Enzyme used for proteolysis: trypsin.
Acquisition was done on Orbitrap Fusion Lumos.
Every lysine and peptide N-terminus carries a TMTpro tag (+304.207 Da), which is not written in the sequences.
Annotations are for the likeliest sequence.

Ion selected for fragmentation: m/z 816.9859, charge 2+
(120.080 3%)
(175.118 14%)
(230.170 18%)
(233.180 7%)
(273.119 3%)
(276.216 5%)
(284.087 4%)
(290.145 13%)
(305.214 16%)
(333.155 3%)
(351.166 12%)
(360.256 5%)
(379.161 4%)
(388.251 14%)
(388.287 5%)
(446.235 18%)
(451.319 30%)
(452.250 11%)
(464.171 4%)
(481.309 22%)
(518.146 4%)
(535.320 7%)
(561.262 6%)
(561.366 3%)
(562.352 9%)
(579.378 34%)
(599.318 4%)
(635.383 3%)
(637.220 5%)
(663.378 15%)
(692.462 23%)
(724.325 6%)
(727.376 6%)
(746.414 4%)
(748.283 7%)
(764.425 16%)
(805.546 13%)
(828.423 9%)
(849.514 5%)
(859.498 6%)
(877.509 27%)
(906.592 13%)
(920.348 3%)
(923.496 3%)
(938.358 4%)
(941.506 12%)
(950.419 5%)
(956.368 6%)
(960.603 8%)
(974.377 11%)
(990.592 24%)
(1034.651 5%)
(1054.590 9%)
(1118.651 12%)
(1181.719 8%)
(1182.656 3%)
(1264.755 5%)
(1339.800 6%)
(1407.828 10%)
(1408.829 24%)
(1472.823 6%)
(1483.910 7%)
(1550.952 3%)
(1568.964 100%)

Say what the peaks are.
F immonium	120.080
cleaved tag	305.214
y1	451.319
b1	452.250
b2-CH4SO	535.320
y2-H2O	561.366
y2-NH3	562.352
y2	579.378
b2	599.318
b3-CH4SO	663.378
y3	692.462
b3	727.376
b4-CH4SO	764.425
y4	805.546
b4	828.423
b5-CH4SO	877.509
y5	906.592
b5-H2O	923.496
b5	941.506
b6-CH4SO	990.592
y6	1034.651
b6	1054.590
b7-CH4SO	1118.651
y7	1181.719
b7	1182.656

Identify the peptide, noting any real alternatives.
M(ox)FQTLIQK
Est. probability: 0.99
Alternatives: none close

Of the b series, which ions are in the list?
b1, b2, b3, b4, b5, b6 and b7.

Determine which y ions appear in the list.
y1, y2, y3, y4, y5, y6 and y7.

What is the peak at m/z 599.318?
m/z 599.318 is assigned as b2, that is, the first 2 residues (MF), charge 1+.

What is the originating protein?
ATP synthase F(0) complex subunit j, mitochondrial (Atp5mj, P56379), residues 1 to 8.